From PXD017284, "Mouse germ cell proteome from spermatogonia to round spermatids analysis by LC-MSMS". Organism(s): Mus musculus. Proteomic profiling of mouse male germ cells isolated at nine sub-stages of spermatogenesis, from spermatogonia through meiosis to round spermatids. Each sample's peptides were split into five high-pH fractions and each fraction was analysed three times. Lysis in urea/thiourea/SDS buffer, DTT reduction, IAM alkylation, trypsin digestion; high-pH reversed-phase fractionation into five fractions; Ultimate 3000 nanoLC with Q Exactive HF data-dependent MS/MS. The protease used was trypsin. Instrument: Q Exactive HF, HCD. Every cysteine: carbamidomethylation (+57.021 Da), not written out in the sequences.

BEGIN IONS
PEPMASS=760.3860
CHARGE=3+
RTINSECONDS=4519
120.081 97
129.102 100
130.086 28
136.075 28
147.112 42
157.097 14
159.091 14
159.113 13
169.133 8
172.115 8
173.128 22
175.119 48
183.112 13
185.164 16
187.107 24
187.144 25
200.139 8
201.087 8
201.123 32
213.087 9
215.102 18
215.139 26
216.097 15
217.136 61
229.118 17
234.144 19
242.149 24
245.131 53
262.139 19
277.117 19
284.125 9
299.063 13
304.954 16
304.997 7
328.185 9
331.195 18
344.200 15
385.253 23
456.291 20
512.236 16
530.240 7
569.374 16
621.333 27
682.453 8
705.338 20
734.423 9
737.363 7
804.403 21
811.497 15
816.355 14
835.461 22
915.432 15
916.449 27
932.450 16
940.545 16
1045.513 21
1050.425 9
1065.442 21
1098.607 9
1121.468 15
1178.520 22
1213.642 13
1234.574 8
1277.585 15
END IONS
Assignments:
* 120.081 = imm(F)
* 175.119 = y1
* 213.087 = b2-H2O
* 621.333 = y5
* 734.423 = y6
* 835.461 = y7
* 916.449 = b8
Candidate sequences: {"ETREETGIEASQLTIIEGFR": "90%"}
Modified residues: none
Formula: C97H159N27O36
Calculated monoisotopic mass: 2278.1441 Da
Backbone bonds with an ion: 5 of 19
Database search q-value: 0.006
Taxon: Mus musculus
Likely co-fragmented peptide: SSMDSAEELLAPLR/2 at m/z 759.87, with y3 385.253, y4 456.291, y5 569.374, y7 811.497, y8 940.545, y10 1098.607, y11 1213.642